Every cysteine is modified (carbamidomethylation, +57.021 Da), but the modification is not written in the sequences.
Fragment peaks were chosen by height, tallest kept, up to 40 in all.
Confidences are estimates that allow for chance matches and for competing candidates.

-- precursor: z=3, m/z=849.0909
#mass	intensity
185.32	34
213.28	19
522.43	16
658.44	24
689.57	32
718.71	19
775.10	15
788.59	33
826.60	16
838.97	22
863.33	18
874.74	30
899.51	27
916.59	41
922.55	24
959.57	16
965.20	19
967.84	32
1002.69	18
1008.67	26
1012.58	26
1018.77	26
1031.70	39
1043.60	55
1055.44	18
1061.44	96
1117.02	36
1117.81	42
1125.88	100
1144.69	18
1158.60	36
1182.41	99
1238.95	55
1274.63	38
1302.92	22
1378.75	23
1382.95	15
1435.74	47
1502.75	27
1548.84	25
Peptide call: VWRTDPGSIFDIDPLEDNIQSK
Assignment confidence: 90%
Calculated monoisotopic mass: 2544.2496 Da
Intensity explained: 19%
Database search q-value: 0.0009
Order not fixed by the main ion series: V1-D5, P6-S8, F10-D11, P14-K22
Marked peaks: [(1043.60, "y9+"), (522.43, "y9++"), (1158.60, "y10+"), (658.44, "b5+"), (899.51, "b8+"), (1012.58, "b9+"), (1274.63, "b11+"), (1502.75, "b13+")]

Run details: Biological source: Pogona vitticeps. Proteins were cut into peptides with trypsin. Acquisition instrument: Orbitrap Fusion Lumos. Low-resolution MS/MS; allow 0.5 m/z on fragment masses.